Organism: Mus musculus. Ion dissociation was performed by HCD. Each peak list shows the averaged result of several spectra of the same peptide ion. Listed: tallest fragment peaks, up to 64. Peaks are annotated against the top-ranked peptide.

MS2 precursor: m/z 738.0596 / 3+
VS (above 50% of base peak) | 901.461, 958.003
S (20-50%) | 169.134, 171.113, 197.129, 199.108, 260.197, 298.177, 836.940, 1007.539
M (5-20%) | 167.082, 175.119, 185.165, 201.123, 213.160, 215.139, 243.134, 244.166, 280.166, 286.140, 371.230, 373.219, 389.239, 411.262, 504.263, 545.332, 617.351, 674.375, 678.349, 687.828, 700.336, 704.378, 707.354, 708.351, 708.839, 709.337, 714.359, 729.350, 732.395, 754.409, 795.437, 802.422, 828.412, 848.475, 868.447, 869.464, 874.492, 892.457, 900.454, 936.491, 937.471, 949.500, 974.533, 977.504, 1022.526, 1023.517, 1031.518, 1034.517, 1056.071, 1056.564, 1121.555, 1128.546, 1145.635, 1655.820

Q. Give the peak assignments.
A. 260.197: y2; 389.239: y3; 545.332: y5; 674.375: y6; 874.492: y8; 1034.517: y9; 1121.555: y10; 836.940: y15^2+; 901.461: y16^2+; 958.003: y17^2+; 1007.539: y18^2+; 1056.071: y19^2+; 704.378: y19^3+; 199.108: b2; 298.177: b3; 411.262: b4; 371.230: y3-H2O; 714.359: y13-H2O^2+; 892.457: y16-H2O^2+; 280.166: b3-H2O; 171.113: a2; 169.134: int(PV-CO); 185.165: int(VL-CO); 197.129: int(PV); 201.123: int(SL); 213.160: int(VL); 215.139: int(LE-CO); 243.134: int(LE); 286.140: int(EGV); 1056.564: y19^2+ iso1

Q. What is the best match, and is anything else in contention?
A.
  TPVLEARPQVSC[+57.0215]SLEGVEIK, probability 99%